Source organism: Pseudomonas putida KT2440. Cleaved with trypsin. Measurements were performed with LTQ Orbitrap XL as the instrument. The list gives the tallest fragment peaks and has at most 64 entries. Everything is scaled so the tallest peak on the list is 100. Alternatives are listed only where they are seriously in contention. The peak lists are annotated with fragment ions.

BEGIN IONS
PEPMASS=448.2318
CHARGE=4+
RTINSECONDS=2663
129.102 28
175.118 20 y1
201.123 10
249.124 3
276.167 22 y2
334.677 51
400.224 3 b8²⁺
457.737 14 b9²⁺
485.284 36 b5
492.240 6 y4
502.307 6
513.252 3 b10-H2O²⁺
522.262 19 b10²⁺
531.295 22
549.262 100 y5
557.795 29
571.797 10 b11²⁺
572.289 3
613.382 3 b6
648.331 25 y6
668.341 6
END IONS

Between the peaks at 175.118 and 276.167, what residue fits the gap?
The residue mass of threonine (T) is 101.048, which matches the gap of 101.049.

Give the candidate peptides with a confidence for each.
#1 RTGAVKEGDEVVGSETR, probability 99%